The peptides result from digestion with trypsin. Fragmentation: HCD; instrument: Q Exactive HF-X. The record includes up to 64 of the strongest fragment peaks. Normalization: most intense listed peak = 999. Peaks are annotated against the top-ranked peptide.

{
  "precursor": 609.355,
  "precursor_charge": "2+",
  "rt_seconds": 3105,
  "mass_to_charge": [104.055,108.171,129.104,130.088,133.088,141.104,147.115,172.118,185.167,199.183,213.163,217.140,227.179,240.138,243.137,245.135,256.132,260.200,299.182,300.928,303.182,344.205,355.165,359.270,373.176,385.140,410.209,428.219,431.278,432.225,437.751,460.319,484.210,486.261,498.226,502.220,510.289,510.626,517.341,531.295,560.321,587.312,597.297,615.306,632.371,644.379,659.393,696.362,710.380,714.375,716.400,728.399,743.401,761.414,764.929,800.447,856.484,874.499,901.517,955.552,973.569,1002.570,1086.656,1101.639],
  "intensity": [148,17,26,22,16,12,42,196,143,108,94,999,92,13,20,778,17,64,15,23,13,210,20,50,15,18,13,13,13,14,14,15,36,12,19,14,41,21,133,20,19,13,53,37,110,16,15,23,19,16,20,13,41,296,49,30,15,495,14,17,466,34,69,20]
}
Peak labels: 104.055 imm(M); 129.104 y1-H2O; 130.088 y1-NH3; 147.115 y1; 185.167 int LV-CO; 213.163 int LV; 217.140 a2; 243.137 int LE; 245.135 b2; 260.200 y2; 344.205 b3; 359.270 y3; 373.176 int DGTV; 437.751 y8^2; 460.319 y4; 517.341 y5; 632.371 y6; 743.401 y7-H2O; 761.414 y7; 856.484 y8-H2O; 874.499 y8; 955.552 y9-H2O; 973.569 y9; 1086.656 y10
Possible identities: {"MLVLEDGTVLK": "almost certain, 99%"}
Modified residues: none; Intensity explained: 79%; Protein's organism: Brochothrix thermosphacta; Neutral mass: 1216.695 Da; Residues the ladder does not order: none